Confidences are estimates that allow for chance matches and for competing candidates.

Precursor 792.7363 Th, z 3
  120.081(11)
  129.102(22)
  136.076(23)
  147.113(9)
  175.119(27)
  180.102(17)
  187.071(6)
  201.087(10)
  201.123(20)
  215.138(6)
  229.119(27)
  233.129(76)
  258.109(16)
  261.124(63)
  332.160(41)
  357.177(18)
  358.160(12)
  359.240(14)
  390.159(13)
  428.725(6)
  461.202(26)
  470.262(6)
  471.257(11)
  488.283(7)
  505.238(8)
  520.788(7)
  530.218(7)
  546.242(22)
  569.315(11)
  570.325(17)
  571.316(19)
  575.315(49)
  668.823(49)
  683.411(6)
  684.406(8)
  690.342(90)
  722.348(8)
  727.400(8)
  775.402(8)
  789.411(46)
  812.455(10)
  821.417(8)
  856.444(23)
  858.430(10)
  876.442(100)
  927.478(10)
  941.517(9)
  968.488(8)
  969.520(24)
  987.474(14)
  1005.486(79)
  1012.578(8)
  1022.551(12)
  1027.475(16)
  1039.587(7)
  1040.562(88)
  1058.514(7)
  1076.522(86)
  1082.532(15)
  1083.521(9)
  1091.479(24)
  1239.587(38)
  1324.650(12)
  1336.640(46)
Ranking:
1) VEQLKQ(+0.98)ELAPYAESVDSEALR: 0.90
PTMs: deamidation on Q6
Elemental formula: C103H166N26O38
Theoretical neutral mass: 2375.1856 Da
Explained intensity: 78%
Protein's organism: Dicentrarchus labrax
Explained peaks:
175.12	y1
359.24	y3
488.28	y4
575.32	y5
690.34	y6
789.41	y7
876.44	y8
1005.49	y9
1076.52	y10
1239.59	y11
1336.64	y12
668.82	y12(2+)
229.12	b2
357.18	b3
470.26	b4
727.40	b6
856.44	b7
428.73	b7(2+)
969.52	b8
1040.56	b9
520.79	b9(2+)
569.32	b10(2+)
471.26	y4-NH3
858.43	y8-H2O
987.47	y9-H2O
1058.51	y10-H2O
1022.55	b9-H2O
201.12	a2
201.09	internal AE
233.13	internal PY-CO
258.11	internal EQ
261.12	internal PY
332.16	internal APY
461.20	internal PYAE
136.08	immonium Y

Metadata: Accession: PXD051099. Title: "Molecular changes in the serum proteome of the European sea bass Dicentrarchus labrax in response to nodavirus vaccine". The sample material stems from Dicentrarchus labrax. The study characterises the serum proteome of European sea bass by shotgun proteomics and compares serum from fish vaccinated against red-spotted grouper nervous necrosis nodavirus (RGNNV) with serum from unvaccinated fish. Conditions of this sample: material: blood serum. Peptides were produced with trypsin as the protease. These spectra were measured on Orbitrap Exploris 480.